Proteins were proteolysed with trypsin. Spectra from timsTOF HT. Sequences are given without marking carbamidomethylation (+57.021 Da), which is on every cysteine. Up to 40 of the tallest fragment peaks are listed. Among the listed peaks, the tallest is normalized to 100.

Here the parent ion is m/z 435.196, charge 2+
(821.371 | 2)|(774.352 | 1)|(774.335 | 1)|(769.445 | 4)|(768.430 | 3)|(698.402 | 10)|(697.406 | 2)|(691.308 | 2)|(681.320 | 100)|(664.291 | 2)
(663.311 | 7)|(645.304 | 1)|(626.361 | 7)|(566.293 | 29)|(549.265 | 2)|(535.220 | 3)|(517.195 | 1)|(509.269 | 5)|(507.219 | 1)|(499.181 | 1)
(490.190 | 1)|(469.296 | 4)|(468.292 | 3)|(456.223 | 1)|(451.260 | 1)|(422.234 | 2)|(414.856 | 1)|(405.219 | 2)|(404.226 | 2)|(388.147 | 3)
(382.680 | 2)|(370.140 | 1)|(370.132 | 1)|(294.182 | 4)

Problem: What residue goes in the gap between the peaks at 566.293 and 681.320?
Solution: Subtraction gives 115.027, which matches the residue mass of aspartate (D) (115.027).

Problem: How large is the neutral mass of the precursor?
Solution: Result 868.377 Da; calc: (m/z − 1.00728) × 2.

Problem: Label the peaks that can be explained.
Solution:
  294.18 y2+
  422.23 y3+
  509.27 y4+
  566.29 y5+
  681.32 y6+
  404.23 y3-H2O+
  405.22 y3-NH3+
  549.27 y5-NH3+
  663.31 y6-H2O+
  664.29 y6-NH3+
  388.15 DGSQ internal

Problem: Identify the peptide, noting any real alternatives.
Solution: GMDGSQFK (prob. 99%)

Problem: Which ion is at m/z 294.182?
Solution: The peak at m/z 294.182 is y2+: the last 2 residues (FK), charge 1+.

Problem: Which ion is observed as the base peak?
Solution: m/z 681.320, ion y6+, the last 6 residues (DGSQFK), charge 1+.

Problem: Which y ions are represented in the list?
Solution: y2, y3, y4, y5 and y6.